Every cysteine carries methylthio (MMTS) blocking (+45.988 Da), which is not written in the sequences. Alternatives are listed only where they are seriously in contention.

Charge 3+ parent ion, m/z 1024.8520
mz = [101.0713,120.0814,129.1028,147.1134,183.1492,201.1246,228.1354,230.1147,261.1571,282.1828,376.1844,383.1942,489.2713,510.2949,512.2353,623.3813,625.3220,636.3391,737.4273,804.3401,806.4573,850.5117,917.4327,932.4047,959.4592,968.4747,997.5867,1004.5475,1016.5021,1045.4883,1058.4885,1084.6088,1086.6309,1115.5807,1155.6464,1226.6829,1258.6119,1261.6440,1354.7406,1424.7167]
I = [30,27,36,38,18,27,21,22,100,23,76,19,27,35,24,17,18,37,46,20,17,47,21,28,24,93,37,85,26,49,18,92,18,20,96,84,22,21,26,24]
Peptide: LSVQNYSEHSLGSGSATQAASFINLSYIK
Match confidence: good
Also possible: none close
Modified residues: none
Molecular formula: C135H210N36O46
Monoisotopic mass: 3071.5200 Da
Backbone bonds with an ion: 13 of 28
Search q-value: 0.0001
Source protein: 2-isopropylmalate synthase 2, mitochondrial (LEU9, Q12166)
Protein positions: 532-560
Peak assignments: 101.0713 immonium Q, 120.0814 immonium F, 129.1028 y1-H2O, 147.1134 y1, 201.1246 b2, 228.1354 VQ internal, 230.1147 TQ internal, 282.1828 b3-H2O, 510.2949 y4, 623.3813 y5, 737.4273 y6, 850.5117 y7, 959.4592 b19 2+, 997.5867 y8, 1058.4885 b9, 1084.6088 y9, 1155.6464 y10, 1226.6829 y11, 1258.6119 b11, 1354.7406 y12

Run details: Origin (species): Saccharomyces cerevisiae. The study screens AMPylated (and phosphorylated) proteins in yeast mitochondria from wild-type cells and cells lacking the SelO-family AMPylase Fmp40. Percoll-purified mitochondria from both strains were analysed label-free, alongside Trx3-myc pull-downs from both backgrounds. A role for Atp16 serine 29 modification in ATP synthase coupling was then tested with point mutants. Recorded for this sample: material: mitochondria; method: Orbitrap Exploris 480, DDA positive mode. The proteins underwent trypsin digestion.